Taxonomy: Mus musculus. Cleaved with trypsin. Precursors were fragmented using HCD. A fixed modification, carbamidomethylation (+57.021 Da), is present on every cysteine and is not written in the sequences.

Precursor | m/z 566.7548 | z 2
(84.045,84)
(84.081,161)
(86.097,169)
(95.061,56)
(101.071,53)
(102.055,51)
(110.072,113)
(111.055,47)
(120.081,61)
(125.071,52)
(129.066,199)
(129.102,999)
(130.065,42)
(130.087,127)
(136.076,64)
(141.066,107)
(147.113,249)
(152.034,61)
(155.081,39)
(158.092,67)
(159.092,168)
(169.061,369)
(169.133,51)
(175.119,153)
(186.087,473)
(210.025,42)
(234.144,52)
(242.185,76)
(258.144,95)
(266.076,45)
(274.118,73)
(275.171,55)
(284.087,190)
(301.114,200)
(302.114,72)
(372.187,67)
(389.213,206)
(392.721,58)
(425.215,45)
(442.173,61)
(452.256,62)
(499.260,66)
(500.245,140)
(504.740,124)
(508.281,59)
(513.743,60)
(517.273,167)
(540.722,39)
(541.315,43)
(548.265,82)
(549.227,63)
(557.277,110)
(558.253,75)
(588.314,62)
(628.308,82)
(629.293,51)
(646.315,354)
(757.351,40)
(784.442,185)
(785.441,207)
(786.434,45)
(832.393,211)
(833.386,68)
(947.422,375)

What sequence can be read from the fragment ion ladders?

Precursor record: m/z 566.7548 | charge 2+ | neutral mass 1131.495 Da.

y ladder, starting at 19.018 for water plus a proton, read from the C-terminus:
y1 147.113: +128.095 = K
y2 275.171: +128.058 = Q
y3 389.213: +114.042 = N
y4 517.273: +128.060 = Q
y5 646.315: +129.042 = E
y6 832.393: +186.078 = W
y7 947.422: +115.029 = D
Delta (MH+ - last y): 185.08 = possibly A + N, or G + Q

b ladder as read from the N-terminus, with a proton (1.007) as the base:
b2 186.087: +185.080 = possibly A + N, or G + Q
b3 301.114: +115.027 = D

So far the sequence reads [gap 185.080]DWEQNQK, with masses in place of the unread parts.

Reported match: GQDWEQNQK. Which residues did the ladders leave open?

185.080 Da is GQ, whose residues add up to 185.080.
Whole peptide: calculated 1131.495 Da, measured 1131.495.

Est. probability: 0.99
Annotated peaks:
- immonium E-H2O, 84.045
- immonium K-NH3, 84.081
- immonium Q, 101.071
- immonium E, 102.055
- y1-H2O+, 129.102
- y1-NH3+, 130.087
- y1+, 147.113
- a2+, 158.092
- immonium W, 159.092
- b2-NH3+, 169.061
- b2+, 186.087
- y2-NH3+, 258.144
- DW-CO internal, 274.118
- y2+, 275.171
- b3-NH3+, 284.087
- b3+, 301.114
- DW internal, 302.114
- y3-NH3+, 372.187
- y3+, 389.213
- y4-H2O+, 499.260
- y4-NH3+, 500.245
- y4+, 517.273
- y5-H2O+, 628.308
- y5-NH3+, 629.293
- y5+, 646.315
- y6+, 832.393
- y7+, 947.422